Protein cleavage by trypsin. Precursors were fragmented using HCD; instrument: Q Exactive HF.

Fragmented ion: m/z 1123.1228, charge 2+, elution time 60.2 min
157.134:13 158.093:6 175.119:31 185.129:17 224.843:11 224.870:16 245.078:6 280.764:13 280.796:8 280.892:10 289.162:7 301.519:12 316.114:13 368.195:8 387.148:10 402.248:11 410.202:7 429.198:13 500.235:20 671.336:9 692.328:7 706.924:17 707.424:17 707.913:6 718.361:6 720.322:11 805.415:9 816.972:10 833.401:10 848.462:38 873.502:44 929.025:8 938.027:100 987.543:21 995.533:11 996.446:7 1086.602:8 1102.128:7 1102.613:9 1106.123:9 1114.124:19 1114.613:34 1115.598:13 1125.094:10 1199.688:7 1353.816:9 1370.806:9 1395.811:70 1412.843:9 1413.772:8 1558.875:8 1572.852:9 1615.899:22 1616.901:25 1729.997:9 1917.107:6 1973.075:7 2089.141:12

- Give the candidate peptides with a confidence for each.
  #1 AIADEIGYPVLVRPSYVLGGR - near certain, 99%

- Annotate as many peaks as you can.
  - 157.134: a2
- 158.093: y1-NH3
- 175.119: y1
- 185.129: b2
- 245.078: DE internal
- 289.162: y3
- 316.114: ADE internal
- 402.248: y4
- 429.198: IADE internal
- 500.235: b5
- 706.924: y13++
- 707.424: y13++ iso1
- 816.972: y15++
- 833.401: b8
- 848.462: y8
- 873.502: y16++
- 929.025: y17-H2O++
- 938.027: y17++
- 987.543: y9-NH3
- 995.533: y18++
- 1086.602: y10-NH3
- 1114.124: p-H2O++
- 1114.613: p-NH3++
- 1199.688: y11-NH3
- 1395.811: y13-NH3
- 1412.843: y13
- 1558.875: y14-NH3
- 1615.899: y15-NH3
- 1616.901: y15-NH3 iso1
- 1973.075: y18-NH3

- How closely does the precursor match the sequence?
  Expected m/z 1123.1206; deviation +2.0 ppm.

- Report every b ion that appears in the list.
  b2, b5 and b8.